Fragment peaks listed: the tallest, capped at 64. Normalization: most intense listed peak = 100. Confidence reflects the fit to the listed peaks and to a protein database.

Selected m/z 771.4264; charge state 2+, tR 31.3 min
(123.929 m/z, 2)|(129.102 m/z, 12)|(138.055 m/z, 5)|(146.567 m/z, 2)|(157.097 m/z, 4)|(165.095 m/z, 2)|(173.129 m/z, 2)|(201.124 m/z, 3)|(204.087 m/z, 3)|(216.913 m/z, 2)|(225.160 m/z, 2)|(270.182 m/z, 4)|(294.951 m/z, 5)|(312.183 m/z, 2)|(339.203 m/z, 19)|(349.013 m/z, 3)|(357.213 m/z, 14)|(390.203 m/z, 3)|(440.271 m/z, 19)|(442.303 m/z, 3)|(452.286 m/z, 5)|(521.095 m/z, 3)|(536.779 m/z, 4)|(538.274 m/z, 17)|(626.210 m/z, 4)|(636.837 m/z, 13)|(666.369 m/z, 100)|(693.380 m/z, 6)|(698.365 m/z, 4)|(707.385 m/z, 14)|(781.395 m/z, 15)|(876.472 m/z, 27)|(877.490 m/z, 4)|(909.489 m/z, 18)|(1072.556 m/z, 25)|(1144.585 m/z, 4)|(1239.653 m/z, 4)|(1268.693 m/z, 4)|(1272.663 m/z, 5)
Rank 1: GVLSIYKDPEHRK
Posterior probability: 0.99
Other contenders: none in contention
Bonds covered: 10 of 12
Source protein: Uronyl 2-sulfotransferase (UST, Q9Y2C2)
Protein's organism: Homo sapiens
Neutral mass: 1540.838 Da
Residues whose order the peaks leave open: G1-V2, P9-E10
Annotated peaks: 129.10 (a2) | 157.10 (b2) | 173.13 (LS-CO internal) | 201.12 (LS internal) | 270.18 (b3) | 339.20 (b4-H2O) | 357.21 (b4) | 440.27 (y3) | 452.29 (b5-H2O) | 536.78 (y8 2+) | 636.84 (y10 2+) | 666.37 (y5) | 693.38 (y11 2+) | 698.37 (b12 2+) | 781.40 (y6) | 876.47 (b8) | 909.49 (y7) | 1072.56 (y8) | 1239.65 (b11) | 1272.66 (y10)

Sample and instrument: Sample: Homo sapiens. Digest: trypsin. Precursors were fragmented using HCD.